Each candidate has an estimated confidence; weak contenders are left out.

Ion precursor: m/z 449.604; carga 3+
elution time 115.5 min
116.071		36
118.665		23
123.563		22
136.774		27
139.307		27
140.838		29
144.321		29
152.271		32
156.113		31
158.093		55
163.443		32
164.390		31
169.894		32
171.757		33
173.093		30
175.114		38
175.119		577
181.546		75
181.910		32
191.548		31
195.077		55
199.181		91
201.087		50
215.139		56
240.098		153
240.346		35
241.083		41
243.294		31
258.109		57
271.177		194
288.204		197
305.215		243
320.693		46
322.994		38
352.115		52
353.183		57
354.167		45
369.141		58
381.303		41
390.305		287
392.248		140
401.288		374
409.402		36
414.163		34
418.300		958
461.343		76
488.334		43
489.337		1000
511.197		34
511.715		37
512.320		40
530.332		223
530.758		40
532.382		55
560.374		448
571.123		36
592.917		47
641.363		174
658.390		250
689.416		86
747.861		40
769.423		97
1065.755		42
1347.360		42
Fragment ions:
- y1+, 175.119
- y2+, 288.204
- y3+, 401.288
- y4+, 530.332
- y5+, 658.390
- b1+, 418.300
- b2+, 489.337
- b3+, 560.374
- b4+, 689.416
- y1-NH3+, 158.093
- y2-NH3+, 271.177
- y4-H2O+, 512.320
- y5-NH3+, 641.363
- y5-H2O++, 320.693
- y6-H2O+, 769.423
- a1+, 390.305
- a2+, 461.343
- a3+, 532.382
- internal AE-CO, 173.093
- internal AE, 201.087
- internal EQ-H2O, 240.098
- internal EQ, 258.109
- cleaved tag, 305.215
Peptide matches:
* (+304.21)-LAAEQELIR (99%)
Chemical formula: C53[13C]7H104N14[15N]2O18

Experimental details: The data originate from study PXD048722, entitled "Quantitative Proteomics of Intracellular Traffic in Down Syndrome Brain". The sample analysed here came from Mus musculus. Conditions of this sample: strain: Ts65Dn x B6C3F1 offspring; material: cerebral cortex synaptic fraction; extract: Triton-insoluble synaptic fraction. The peptides come from proteins digested with trypsin. Tandem mass spectra were obtained on Orbitrap Fusion.